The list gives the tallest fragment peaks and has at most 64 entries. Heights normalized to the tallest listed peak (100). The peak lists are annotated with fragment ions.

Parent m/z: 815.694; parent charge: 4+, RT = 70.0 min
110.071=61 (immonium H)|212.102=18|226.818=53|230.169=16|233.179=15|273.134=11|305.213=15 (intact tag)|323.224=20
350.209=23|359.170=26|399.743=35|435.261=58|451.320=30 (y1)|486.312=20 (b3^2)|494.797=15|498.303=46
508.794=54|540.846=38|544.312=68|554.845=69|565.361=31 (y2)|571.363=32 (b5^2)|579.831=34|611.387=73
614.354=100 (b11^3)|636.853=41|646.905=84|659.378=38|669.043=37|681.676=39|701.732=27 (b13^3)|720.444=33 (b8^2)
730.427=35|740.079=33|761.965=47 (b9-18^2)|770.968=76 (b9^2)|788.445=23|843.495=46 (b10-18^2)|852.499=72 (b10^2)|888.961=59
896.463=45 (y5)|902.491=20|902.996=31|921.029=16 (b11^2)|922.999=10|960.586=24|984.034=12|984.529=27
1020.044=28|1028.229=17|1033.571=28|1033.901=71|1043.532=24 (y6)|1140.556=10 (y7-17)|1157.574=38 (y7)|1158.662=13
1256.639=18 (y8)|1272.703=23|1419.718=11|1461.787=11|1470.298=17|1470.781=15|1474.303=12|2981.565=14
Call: (tmtpro)-K(tmtpro)AYLGLQGTYHYVNFSDENK(tmtpro), 90%; (tmtpro)-K(tmtpro)AYLGIQGTYHYVNFSDENK(tmtpro), 5%
Modifications: a TMTpro tag on the N-terminus, a TMTpro tag on K1 and a TMTpro tag on K20
Calculated monoisotopic mass: 3258.7495 Da
Explained intensity: 34%
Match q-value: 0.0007

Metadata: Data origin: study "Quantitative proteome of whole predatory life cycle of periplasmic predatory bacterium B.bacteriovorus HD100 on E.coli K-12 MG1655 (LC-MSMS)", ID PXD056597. The origin of the sample is Bdellovibrio bacteriovorus HD100. Sample details: strain: HD100 and K-12 MG1655; material: cell pellet; genotype: wild type; medium: Ca/HEPES buffer. The protease used was trypsin. These spectra were measured on Orbitrap Fusion Lumos.